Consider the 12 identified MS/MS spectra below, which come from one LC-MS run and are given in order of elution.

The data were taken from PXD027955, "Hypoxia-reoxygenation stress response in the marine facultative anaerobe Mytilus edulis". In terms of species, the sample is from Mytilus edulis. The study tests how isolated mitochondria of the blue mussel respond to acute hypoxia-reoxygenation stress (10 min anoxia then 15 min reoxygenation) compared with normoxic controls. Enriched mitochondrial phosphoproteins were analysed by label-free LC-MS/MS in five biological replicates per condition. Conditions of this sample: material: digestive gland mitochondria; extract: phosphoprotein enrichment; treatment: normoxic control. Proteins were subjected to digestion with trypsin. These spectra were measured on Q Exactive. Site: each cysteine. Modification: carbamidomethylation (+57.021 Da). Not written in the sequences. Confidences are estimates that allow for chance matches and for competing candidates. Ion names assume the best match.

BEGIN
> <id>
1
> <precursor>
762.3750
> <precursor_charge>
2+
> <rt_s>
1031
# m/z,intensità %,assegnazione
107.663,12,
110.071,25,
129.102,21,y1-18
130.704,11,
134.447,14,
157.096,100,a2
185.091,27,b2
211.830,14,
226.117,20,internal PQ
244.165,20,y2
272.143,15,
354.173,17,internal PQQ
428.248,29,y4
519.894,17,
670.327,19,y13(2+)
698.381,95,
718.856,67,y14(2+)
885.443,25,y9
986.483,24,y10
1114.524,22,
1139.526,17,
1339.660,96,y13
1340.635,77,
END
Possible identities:
- SPPQQTSGQNAPSPK (90%)
Error: -1.4 ppm | Matched intensity: 59% | Residues whose order the peaks leave open: P3-Q5, S7-A11, P12-S13, P14-K15

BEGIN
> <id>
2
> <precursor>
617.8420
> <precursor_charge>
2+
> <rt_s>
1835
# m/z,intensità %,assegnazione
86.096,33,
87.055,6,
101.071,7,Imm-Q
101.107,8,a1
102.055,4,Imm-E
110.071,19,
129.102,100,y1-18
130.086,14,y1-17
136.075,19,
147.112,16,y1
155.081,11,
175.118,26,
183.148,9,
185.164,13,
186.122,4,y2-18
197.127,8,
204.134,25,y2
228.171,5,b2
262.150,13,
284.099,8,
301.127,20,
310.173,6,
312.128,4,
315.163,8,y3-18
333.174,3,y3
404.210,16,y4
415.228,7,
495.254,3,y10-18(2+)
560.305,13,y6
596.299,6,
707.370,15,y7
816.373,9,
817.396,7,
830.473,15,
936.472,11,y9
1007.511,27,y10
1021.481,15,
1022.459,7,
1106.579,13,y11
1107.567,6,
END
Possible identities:
- KVATQFGVAEGK (99%)
Error: -1.9 ppm | Matched intensity: 52% | Residues whose order the peaks leave open: T4-Q5, G7-V8

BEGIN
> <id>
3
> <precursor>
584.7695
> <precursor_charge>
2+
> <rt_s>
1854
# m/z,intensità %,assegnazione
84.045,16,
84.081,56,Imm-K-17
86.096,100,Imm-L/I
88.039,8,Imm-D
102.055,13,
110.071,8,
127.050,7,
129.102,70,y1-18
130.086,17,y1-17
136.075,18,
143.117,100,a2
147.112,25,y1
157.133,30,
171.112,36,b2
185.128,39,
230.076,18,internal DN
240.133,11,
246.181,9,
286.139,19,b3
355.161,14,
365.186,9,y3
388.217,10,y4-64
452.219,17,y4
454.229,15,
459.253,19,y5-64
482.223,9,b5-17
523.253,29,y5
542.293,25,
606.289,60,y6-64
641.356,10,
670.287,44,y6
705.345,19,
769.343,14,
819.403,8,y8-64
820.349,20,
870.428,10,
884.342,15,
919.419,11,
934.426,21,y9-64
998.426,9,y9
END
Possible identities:
- GLDNVM[Oxidation]ASM[Oxidation]AK (99%)
Error: -1.7 ppm | Matched intensity: 69% | Residues whose order the peaks leave open: G1-L2, N4-V5, M9-A10

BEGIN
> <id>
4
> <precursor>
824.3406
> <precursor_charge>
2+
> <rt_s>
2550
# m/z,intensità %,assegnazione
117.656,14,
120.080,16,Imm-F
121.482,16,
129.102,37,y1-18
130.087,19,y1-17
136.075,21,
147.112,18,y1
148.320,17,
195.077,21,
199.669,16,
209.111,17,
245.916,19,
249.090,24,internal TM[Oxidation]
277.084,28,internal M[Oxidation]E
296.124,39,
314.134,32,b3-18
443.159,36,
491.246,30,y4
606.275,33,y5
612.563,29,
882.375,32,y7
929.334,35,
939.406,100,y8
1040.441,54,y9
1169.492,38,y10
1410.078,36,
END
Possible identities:
- ETTM[Oxidation]ETGFEDTNEK (99%)
Error: +3.0 ppm | Matched intensity: 59% | Residues whose order the peaks leave open: E1-M4, F8-E9, T11-E13

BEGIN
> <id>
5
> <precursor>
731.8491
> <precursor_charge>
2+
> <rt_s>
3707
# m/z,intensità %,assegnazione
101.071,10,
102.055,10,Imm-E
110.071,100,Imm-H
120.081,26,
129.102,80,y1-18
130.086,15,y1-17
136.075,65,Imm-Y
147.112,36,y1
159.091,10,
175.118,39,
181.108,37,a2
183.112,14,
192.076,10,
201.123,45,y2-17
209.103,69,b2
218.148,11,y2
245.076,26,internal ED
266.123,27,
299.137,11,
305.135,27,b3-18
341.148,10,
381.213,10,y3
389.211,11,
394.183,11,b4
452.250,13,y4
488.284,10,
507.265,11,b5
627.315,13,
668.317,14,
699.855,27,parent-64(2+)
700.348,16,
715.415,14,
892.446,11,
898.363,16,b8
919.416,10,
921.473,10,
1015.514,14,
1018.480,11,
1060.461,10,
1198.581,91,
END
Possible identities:
- HANAIEDM[Oxidation]LAYAK (90%)
Error: -5.9 ppm | Matched intensity: 61% | Residues whose order the peaks leave open: H1-A2, N3-A4, E6-M8

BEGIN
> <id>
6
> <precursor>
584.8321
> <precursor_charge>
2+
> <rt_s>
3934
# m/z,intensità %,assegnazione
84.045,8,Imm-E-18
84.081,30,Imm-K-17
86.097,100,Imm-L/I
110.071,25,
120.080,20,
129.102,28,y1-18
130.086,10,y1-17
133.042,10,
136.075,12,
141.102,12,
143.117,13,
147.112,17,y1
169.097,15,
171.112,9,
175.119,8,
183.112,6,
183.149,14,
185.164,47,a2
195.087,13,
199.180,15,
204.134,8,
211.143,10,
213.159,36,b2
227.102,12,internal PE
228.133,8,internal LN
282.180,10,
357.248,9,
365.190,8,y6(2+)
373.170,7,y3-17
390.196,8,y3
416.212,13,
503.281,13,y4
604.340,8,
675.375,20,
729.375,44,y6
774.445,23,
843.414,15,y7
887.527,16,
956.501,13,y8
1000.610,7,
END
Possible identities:
- VLLNPEIQDK (99%)
Error: -0.2 ppm | Matched intensity: 58% | Residues whose order the peaks leave open: V1-L2, P5-E6, Q8-D9

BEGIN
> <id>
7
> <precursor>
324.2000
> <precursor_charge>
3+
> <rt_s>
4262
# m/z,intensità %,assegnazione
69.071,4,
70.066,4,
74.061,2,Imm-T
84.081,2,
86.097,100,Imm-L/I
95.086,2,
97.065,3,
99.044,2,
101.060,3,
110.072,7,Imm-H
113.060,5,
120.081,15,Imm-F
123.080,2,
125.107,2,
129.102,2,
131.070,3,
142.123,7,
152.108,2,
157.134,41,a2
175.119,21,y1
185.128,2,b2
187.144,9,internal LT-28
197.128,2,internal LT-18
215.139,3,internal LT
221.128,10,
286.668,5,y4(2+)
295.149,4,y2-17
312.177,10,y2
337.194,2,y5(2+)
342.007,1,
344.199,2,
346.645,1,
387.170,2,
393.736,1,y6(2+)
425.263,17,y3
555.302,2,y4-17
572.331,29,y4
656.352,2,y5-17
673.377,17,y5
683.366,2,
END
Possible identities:
- AILTFLHR (99%)
Error: +2.2 ppm | Matched intensity: 82% | Residues whose order the peaks leave open: A1-I2

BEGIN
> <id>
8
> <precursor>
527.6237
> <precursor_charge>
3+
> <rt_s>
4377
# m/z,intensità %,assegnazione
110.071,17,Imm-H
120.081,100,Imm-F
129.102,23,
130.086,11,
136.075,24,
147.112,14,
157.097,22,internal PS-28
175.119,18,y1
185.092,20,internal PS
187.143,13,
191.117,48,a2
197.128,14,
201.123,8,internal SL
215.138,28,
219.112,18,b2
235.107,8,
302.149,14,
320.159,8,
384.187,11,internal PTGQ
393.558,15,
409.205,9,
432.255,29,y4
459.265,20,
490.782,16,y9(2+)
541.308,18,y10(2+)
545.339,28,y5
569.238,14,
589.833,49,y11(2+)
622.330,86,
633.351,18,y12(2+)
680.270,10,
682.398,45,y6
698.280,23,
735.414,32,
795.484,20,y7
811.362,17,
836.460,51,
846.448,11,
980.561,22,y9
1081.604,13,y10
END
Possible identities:
- FAPSPTGQLHLGSLR (99%)
Error: +1.4 ppm | Matched intensity: 54% | Residues whose order the peaks leave open: F1-A2, G7-Q8, G12-L14

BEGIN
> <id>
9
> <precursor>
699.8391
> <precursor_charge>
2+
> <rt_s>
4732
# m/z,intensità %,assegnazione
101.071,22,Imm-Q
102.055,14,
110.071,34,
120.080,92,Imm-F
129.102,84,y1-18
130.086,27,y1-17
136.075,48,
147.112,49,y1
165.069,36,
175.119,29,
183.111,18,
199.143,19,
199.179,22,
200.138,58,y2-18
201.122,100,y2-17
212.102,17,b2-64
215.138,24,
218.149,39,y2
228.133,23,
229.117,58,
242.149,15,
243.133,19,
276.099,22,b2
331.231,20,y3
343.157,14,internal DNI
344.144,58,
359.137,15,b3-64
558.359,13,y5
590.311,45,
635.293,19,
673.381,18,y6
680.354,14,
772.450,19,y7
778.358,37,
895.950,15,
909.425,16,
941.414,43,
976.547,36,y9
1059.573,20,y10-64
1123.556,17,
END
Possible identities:
- M[Oxidation]QM[Oxidation]GFVDNIIAK (99%)
Error: -3.3 ppm | Matched intensity: 52% | Residues whose order the peaks leave open: M1-Q2, G4-F5, N8-I9

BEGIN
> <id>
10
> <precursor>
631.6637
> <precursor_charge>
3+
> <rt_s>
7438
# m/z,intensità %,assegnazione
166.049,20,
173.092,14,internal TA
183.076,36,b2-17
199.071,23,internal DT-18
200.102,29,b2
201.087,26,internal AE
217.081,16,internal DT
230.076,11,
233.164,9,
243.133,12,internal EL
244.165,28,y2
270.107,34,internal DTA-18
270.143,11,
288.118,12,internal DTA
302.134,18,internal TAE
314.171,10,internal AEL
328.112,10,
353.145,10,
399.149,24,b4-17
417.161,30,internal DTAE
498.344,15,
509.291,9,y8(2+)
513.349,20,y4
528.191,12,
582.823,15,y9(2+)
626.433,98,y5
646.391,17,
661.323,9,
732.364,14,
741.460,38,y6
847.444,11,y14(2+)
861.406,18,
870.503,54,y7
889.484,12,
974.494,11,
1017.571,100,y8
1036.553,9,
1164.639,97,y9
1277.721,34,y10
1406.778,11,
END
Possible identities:
- AQDTAELFFEDIRLPK (99%)
Error: +0.7 ppm | Matched intensity: 80% | Residues whose order the peaks leave open: A1-Q2, D3-E6, R13-L14, P15-K16

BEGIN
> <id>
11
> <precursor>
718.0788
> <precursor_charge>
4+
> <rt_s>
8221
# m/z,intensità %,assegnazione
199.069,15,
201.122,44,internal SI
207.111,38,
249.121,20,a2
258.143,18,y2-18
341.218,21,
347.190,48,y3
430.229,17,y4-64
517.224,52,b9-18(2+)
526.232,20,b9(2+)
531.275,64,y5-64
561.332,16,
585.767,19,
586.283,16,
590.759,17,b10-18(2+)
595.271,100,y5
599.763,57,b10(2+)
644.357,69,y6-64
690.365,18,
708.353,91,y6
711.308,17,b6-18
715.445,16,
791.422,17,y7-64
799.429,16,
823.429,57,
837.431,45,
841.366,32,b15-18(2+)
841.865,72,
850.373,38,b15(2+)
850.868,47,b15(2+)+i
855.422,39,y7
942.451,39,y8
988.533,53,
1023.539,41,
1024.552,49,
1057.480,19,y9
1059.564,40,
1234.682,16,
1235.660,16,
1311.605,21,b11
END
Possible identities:
- EFSIHDAHNFLGSEDLDSFLTM[Oxidation]AEK (90%)
Error: -1.8 ppm | Matched intensity: 61% | Residues whose order the peaks leave open: E1-N9, G12-D15, T21-M22, A23-K25

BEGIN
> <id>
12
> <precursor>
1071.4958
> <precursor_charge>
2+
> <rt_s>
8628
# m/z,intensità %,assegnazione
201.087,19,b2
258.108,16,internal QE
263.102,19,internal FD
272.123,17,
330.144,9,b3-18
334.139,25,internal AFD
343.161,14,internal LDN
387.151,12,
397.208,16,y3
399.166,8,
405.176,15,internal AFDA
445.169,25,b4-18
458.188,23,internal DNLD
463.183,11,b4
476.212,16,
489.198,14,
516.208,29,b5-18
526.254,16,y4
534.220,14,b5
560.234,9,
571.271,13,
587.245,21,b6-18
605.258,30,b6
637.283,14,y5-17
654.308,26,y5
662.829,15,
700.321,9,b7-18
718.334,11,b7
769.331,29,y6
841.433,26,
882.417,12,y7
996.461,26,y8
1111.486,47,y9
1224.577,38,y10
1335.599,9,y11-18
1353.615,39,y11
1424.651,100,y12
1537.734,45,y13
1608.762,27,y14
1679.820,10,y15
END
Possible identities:
- EAFDAAIAELDNLDQESYK (99%)
Error: -1.4 ppm | Matched intensity: 85% | Residues whose order the peaks leave open: E1-A2, F3-D4, S17-K19